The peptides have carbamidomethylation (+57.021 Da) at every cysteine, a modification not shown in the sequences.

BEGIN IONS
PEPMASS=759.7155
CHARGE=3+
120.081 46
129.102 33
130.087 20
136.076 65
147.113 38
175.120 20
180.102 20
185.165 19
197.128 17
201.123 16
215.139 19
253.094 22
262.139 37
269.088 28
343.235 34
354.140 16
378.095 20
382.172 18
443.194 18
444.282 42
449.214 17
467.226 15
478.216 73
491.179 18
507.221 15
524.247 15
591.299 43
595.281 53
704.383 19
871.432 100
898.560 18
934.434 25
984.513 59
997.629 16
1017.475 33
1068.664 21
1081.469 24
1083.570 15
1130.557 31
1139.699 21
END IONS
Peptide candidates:
#1 DHTIQYLLVLM(+15.99)DDILSEDK, 0.99
Mods: oxidation on M11; Molecular formula: C100H161N23O35S; Precursor mass error: +0.0 ppm; Intensity explained: 70%; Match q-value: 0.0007; Source protein: V-type proton ATPase subunit H isoform X1 (LOC118271665, A0A9R0D7N0); Protein positions: 95-113; Measured neutral mass: 2276.125 Da; Residues whose order the peaks leave open: D1-H2, Y6-L7, S16-E17
What each peak is: 129.102 y1-18 | 130.087 y1-17 | 136.076 Imm-Y | 147.113 y1 | 197.128 int TI-18 | 201.123 int LS | 215.139 int TI | 253.094 b2 | 262.139 y2 | 354.140 b3 | 378.095 int M(+15.99)DD | 449.214 b4-18 | 467.226 b4 | 478.216 y4 | 491.179 int LM(+15.99)DD | 591.299 y5 | 595.281 b5 | 704.383 y6 | 871.432 b7 | 934.434 y8 | 984.513 b8 | 1017.475 y9-64 | 1081.469 y9 | 1083.570 b9 | 1130.557 y10-64

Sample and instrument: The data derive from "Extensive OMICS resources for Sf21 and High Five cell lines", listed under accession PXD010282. Organisms in this study: Spodoptera frugiperda and Trichoplusia ni. Sample details: strain: Sf21; material: cells; extract: tryptic peptides, high pH reversed-phase prefractionated; method: MaxQuant Andromeda peak list, HCD FTMS. Proteolytic enzyme: trypsin. Fragment m/z values are singly charged equivalents where a charge could be assigned, and as recorded otherwise.